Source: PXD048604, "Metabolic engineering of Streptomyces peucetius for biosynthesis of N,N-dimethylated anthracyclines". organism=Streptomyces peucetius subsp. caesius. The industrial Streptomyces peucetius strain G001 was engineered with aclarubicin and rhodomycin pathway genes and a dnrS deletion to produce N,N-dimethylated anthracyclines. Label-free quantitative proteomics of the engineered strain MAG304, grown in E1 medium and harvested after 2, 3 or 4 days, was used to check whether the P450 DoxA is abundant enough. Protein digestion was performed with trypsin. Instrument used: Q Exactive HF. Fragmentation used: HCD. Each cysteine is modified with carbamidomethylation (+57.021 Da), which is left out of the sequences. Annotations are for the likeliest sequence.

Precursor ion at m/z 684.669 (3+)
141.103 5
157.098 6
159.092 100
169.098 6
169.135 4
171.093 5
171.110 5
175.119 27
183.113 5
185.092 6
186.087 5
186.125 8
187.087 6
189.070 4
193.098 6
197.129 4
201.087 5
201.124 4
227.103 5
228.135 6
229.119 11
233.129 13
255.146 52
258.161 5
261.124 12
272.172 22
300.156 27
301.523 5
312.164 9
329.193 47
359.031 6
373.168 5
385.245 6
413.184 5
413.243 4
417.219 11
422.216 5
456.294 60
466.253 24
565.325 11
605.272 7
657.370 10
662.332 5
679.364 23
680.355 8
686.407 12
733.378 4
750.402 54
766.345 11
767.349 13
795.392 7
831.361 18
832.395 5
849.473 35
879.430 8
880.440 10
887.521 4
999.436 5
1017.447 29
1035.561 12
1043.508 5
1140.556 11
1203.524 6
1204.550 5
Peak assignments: 175.12 y1; 329.19 y3; 466.25 y4; 565.33 y5; 679.36 y6; 750.40 y7; 849.47 y8; 189.07 b2; 605.27 b7; 831.36 b9; 1017.45 b10; 1203.52 b11; 312.16 y3-NH3; 662.33 y6-NH3; 733.38 y7-NH3; 880.44 y16-NH3^2; 999.44 b10-H2O; 157.10 internal SP-CO; 185.09 internal SP; 186.09 internal AN; 186.13 internal GK; 227.10 internal PE; 373.17 internal WW; 413.18 internal PEW; 422.22 internal ANVH; 159.09 W immonium
Best hit: MGSGKGSPEWWVANVHPGR - 0.99
Modifications: none
Matched intensity: 53%
Bonds covered: 11 of 18
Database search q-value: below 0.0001
Residues whose order the peaks leave open: M1-G2, S3-S7, P8-E9, P17-G18